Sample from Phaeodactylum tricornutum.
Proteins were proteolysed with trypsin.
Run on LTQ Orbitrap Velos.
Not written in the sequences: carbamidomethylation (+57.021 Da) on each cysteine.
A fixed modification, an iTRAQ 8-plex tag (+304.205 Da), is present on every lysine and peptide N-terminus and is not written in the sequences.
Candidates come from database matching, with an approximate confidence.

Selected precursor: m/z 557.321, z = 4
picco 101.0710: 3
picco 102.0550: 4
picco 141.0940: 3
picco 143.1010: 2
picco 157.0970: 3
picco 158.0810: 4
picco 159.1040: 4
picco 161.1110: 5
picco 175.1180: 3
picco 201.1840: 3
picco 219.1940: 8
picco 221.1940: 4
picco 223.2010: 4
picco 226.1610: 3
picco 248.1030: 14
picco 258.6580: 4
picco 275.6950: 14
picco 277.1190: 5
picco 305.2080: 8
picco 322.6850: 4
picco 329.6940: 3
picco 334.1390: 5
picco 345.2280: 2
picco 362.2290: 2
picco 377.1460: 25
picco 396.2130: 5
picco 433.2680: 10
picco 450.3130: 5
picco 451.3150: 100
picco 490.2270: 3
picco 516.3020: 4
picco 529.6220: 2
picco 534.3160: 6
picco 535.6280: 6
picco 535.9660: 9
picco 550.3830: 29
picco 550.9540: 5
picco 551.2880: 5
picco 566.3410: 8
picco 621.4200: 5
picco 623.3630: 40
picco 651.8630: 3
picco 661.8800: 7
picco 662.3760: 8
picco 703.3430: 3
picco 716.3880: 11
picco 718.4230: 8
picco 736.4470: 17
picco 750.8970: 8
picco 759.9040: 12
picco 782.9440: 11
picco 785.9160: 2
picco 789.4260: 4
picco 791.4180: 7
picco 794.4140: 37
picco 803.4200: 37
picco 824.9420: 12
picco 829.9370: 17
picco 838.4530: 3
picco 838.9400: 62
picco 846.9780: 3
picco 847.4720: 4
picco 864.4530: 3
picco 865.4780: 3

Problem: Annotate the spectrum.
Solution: 101.0710 is imm Q | 102.0550 is imm E | 226.1610 is y1(2+) | 275.6950 is y2(2+) | 362.2290 is b1 | 433.2680 is b2 | 451.3150 is y1 | 516.3020 is b3-18 | 534.3160 is b3 | 550.3830 is y2 | 621.4200 is y3 | 651.8630 is b9(2+) | 661.8800 is y9(2+) | 662.3760 is b4 | 716.3880 is b10(2+) | 718.4230 is y10(2+) | 750.8970 is b11-18(2+) | 759.9040 is b11(2+) | 782.9440 is y11(2+) | 791.4180 is b5 | 794.4140 is b12-18(2+) | 803.4200 is b12(2+) | 829.9370 is b13-18(2+) | 838.4530 is y12-17(2+) | 838.9400 is b13(2+) | 846.9780 is y12(2+) | 847.4720 is y12(2+)+i

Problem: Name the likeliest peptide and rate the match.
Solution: GATQEILREESSAVK
Probability correct: 99%

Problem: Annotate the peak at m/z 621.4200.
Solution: m/z 621.4200 is labelled y3, which refers to the last 3 residues (AVK), charge 1+.

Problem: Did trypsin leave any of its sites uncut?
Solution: 1 missed: after R8.